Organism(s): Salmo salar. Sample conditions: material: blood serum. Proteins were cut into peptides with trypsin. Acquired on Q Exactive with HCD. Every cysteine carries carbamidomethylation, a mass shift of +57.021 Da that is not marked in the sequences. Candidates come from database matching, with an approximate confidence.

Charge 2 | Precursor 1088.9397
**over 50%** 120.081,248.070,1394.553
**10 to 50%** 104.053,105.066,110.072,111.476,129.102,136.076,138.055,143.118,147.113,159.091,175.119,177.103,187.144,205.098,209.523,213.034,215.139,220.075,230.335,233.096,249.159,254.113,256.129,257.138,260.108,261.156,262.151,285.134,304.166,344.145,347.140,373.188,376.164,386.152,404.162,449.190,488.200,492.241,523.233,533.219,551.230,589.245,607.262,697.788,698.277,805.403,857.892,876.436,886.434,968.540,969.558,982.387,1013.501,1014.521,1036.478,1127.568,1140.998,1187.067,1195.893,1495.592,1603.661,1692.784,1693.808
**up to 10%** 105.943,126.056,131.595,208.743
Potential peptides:
* SCVGFMTPWESCQDETSR (prob. 0.99)
Modifications: only the fixed ones | Precursor mass error: -0.5 ppm | Intensity explained: 39% | Bond coverage: 11 of 17 | Protein match: Plasma protease C1 inhibitor (LOC106602690, A0A1S3RGH0)
Labelled peaks: y1 +R = 175.119; y2 +S = 262.151; y4 +ET = 492.241; y5 +D = 607.262; y8 +SCQ = 982.387; y11 +PWE = 1394.553; y11++ = 697.788; y12 +T = 1495.592; b2 +SC = 248.070; b3 +V = 347.140; b4 +G = 404.162; b5 +F = 551.230; b4-H2O = 386.152; b5-H2O = 533.219; a2 = 220.075; a4 = 376.164; a5 = 523.233; internal-VGF = 304.166; imm. M = 104.053; imm. F = 120.081; imm. W = 159.091